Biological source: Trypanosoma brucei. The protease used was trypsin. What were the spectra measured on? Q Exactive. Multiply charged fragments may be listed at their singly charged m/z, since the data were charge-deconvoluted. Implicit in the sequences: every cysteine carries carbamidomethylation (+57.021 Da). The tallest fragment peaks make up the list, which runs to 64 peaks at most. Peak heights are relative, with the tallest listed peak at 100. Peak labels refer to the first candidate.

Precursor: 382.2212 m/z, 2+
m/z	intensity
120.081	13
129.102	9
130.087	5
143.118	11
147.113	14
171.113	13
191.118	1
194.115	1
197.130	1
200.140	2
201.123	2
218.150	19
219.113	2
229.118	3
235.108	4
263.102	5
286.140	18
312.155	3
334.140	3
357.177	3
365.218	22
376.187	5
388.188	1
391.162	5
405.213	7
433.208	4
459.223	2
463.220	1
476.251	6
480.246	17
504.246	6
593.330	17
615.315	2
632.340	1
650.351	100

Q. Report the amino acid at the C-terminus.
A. K = lysine.

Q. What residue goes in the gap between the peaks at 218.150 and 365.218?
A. Subtraction gives 147.068, which matches the residue mass of phenylalanine (F) (147.068).

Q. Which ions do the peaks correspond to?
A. {"y6+": 650.351, "y3+": 365.218, "y2+": 218.150, "int(GLD)": 286.140, "y5+": 593.330, "y4+": 480.246, "y1+": 147.113, "b2+": 171.113, "imm. F": 120.081, "a2+": 143.118, "y1-H2O+": 129.102, "y1-NH3+": 130.087, "int(LDF)": 376.187, "int(DF)": 263.102, "int(DF-CO)": 235.108, "int(GLDF)": 433.208, "int(LD)": 229.118, "int(DFA)": 334.140, "y2-H2O+": 200.140, "int(FA)": 219.113, "y2-NH3+": 201.123, "y6-H2O+": 632.340, "int(FA-CO)": 191.118, "y4-NH3+": 463.220}

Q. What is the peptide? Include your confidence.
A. LGLDFAK (high, 99%)

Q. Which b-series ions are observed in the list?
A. b2.

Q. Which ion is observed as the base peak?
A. mz=650.351; ion=y6+; description=the last 6 residues (GLDFAK), charge 1+

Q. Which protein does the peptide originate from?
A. Pyruvate kinase 1 (PYK1, P30615), residues 460 to 466 (other genes whose proteins hold it: 1).